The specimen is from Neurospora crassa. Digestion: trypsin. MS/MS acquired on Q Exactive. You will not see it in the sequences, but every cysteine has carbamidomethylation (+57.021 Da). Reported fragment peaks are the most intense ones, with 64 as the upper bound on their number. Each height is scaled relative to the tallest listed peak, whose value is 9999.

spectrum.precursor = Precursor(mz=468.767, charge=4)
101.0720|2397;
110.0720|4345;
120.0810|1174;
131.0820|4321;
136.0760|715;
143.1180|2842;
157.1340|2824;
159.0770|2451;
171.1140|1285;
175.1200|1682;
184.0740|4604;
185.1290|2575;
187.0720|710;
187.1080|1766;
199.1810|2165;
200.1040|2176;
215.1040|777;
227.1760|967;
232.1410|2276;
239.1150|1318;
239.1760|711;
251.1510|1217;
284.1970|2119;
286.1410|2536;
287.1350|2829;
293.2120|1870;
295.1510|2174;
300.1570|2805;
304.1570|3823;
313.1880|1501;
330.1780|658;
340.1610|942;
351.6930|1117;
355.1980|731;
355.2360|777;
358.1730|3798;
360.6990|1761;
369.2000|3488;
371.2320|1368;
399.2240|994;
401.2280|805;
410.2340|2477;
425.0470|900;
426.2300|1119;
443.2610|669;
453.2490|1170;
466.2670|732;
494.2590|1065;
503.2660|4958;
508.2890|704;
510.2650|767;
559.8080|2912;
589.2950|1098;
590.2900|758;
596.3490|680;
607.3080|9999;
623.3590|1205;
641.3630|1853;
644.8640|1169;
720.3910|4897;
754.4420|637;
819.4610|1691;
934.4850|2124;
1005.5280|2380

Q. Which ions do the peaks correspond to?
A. {"y1 +R": 175.1200, "y2 +G": 232.1410, "y3 +H": 369.2000, "y5 +HT": 607.3080, "y5^2": 304.1570, "y6 +L": 720.3910, "y6^2": 360.6990, "y7 +V": 819.4610, "y7^2": 410.2340, "y8 +D": 934.4850, "y9 +A": 1005.5280, "y9^2": 503.2660, "y10^2 +L": 559.8080, "y12^2 +GL": 644.8640, "b2 +SA": 159.0770, "b3 +Q": 287.1350, "b4 +A": 358.1730, "b7 +LLG": 641.3630, "b8 +L": 754.4420, "y5-H2O": 589.2950, "y5-H2O^2": 295.1510, "y6-H2O^2": 351.6930, "y7-H2O^2": 401.2280, "y9-H2O^2": 494.2590, "b4-H2O": 340.1610, "b5-H2O": 453.2490, "b7-H2O": 623.3590, "a2": 131.0820, "a4": 330.1780, "internal LG-CO": 143.1180, "internal AL-CO": 157.1340, "internal LG": 171.1140, "internal AL": 185.1290, "internal AD": 187.0720, "internal DV-CO": 187.1080, "internal LL-CO": 199.1810, "internal AQ": 200.1040, "internal DV": 215.1040, "internal LL": 227.1760, "internal HT": 239.1150, "internal LH": 251.1510, "internal LLG": 284.1970, "internal ADV": 286.1410, "internal LAD": 300.1570, "internal QAL": 313.1880, "internal ALLG": 355.2360, "internal LADV": 399.2240, "immonium Q": 101.0720, "immonium H": 110.0720}

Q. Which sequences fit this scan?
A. SAQALLGLLADVLHTHGR
ID confidence: firm

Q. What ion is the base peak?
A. At m/z 607.3080: y5, corresponding to the last 5 residues (HTHGR), charge 1+.

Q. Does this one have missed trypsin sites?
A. No missed sites.

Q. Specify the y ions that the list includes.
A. y1, y2, y3, y5, y6, y7, y8, y9, y10 and y12.